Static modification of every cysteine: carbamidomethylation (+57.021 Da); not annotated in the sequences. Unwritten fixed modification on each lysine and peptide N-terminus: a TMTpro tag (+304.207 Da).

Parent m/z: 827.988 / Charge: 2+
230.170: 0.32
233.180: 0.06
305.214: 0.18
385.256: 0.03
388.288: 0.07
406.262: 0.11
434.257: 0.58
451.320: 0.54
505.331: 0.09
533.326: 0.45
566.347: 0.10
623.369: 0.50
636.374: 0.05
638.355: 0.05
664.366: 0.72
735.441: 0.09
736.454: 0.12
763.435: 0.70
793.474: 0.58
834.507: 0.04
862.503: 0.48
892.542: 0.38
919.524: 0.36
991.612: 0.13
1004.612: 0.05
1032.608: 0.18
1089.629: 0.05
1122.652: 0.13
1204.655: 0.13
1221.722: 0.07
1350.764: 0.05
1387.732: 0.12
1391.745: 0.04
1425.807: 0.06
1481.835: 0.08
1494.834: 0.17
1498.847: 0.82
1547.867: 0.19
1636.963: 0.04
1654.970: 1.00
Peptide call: EVMVVGIGDK - confident
Molecular formula: C61[13C]14H129N13[15N]4O21S
Calculated mass: 1653.9621 Da
Share of listed intensity explained: 79%
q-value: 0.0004
Protein match: ATP synthase subunit gamma (ATP5F1C, A0A9F2R707)
Location: 103-112
Organism: Python bivittatus
Precursor neutral mass: 1653.961 Da
Stretches of unproven order: none
Fragment ions: 305.214: whole tag; 406.262: a1; 434.257: b1; 451.320: y1; 505.331: a2; 533.326: b2; 566.347: y2; 623.369: y3; 636.374: a3; 664.366: b3; 735.441: a4; 736.454: y4; 763.435: b4; 793.474: y5; 834.507: a5; 862.503: b5; 892.542: y6; 919.524: b6; 991.612: y7; 1004.612: a7; 1032.608: b7; 1089.629: b8; 1122.652: y8; 1204.655: b9; 1221.722: y9; 1654.970: prec

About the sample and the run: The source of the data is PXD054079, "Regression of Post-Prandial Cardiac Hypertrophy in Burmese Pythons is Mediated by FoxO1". The analysed material came from Python bivittatus. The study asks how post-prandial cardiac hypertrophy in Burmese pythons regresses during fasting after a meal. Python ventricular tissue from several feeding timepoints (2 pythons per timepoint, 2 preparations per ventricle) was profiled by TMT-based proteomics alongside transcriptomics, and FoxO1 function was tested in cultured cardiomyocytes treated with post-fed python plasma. The sample: material: heart ventricle tissue; mixed: pooled feeding timepoints (TMT multiplex). Protease for the digest: trypsin. Instrument: Q Exactive HF-X. Peaks come from MaxQuant's processed lists, in which most multiply charged fragments are given as 1+.